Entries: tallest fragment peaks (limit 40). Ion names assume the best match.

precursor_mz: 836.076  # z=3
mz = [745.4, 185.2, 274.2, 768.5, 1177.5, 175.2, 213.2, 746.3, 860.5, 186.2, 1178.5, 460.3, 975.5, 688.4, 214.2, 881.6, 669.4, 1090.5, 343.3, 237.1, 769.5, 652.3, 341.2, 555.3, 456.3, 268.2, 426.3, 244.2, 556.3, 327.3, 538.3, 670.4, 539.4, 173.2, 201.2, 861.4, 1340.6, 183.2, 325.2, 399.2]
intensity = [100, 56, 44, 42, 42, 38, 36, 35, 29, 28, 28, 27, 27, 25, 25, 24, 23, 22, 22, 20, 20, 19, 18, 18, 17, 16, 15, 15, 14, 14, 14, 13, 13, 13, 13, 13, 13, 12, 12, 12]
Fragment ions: 175.2 = y1, 185.2 = a2, 213.2 = b2, 274.2 = y2, 325.2 = b3-NH3, 456.3 = b4, 460.3 = y4, 538.3 = b5-NH3, 555.3 = b5, 652.3 = b6-NH3, 669.4 = b6, 670.4 = b6 M+1, 688.4 = y6, 745.4 = y7, 746.3 = y7 M+1, 768.5 = b7, 769.5 = b7 M+1, 860.5 = y8, 861.4 = y8 M+1, 881.6 = b8 or b16^2, 975.5 = y9, 1090.5 = y10, 1177.5 = y11, 1178.5 = y11 M+1, 1340.6 = y12
Best candidate: IVENVNVIIATYSDDDGPMGEVR
Estimated confidence: 99%
Other candidates: none close
Modifications: none
Molecular formula: C107H172N28O39S
Monoisotopic mass: 2505.2057 Da
Explained intensity: 75%
Protein's organism: Apis mellifera
Neutral mass: 2505.206 Da

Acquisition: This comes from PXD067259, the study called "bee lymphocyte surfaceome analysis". Sample source (organism): Apis mellifera. Sample conditions: material: hemocytes; extract: cell-surface tryptic shaving peptides. Protease for the digest: trypsin. MS/MS on Orbitrap Exploris 240, fragmentation by HCD. Fragment tolerance: 0.5 m/z.